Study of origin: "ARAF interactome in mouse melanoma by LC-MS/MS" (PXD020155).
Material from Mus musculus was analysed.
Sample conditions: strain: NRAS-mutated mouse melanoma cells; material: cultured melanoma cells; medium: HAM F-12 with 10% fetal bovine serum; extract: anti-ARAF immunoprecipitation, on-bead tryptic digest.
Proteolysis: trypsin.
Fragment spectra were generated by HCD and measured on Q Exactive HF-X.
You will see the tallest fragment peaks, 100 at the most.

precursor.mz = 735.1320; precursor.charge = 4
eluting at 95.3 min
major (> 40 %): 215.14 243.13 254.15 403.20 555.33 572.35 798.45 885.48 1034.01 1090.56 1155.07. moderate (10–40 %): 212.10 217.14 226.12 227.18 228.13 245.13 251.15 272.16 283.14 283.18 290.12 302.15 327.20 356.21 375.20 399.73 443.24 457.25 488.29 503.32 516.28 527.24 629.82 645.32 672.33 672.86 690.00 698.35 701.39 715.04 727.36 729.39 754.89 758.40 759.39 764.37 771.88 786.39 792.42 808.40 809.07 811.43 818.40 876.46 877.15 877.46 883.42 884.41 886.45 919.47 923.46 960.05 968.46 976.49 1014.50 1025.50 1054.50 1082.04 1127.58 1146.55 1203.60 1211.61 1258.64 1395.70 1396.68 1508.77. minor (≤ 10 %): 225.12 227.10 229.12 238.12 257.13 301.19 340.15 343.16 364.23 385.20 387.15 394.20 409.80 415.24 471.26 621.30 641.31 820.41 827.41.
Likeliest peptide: ITGMLLEIDNSELLHMLESPES(-h2o)LRSK
Match confidence: medium, 70%
Other contenders: ITGMLLEIDNSELLHMLESPESLRS(-h2o)K (very low, 15%)
Peak labels for the first candidate: 1034.01 y18++, 1090.56 y19++, 572.35 y5+, 215.14 b2+, 1155.07 y20++, 254.15 b3-H2O+, 798.45 y7+, 243.13 internal LE, 403.20 b4+, 885.48 y8+, 555.33 y5-NH3+, 302.15 internal GML, 290.12 internal TGM, 1258.64 y11+, 976.49 y17++, 516.28 b5+, 1014.50 y9+, 1211.61 y21++, 698.35 y12++, 1127.58 y10+, 272.16 b3+, 1146.55 y20-NH3++, 1395.70 y12+, 919.47 y16++, 227.18 internal LL, 375.20 a4+, 399.73 y7++, 443.24 y8++, 356.21 internal LLE, 1082.04 y19-NH3++, 1025.50 y18-NH3++, 811.43 y14++, 1508.77 y13+, 251.15 internal LH, 488.29 a5+, 727.36 y19+++, 754.89 y13++, 629.82 y11++, 217.14 internal ML-CO, 758.40 b7+, 503.32 y4+, 245.13 internal ML, 701.39 y6+, 229.12 internal ID, 343.16 internal IDN, 385.20 b4-H2O+, 415.24 internal GMLL, 621.30 y11-NH3++, 364.23 internal LLH, 225.12 internal LE-H2O, 227.10 internal PE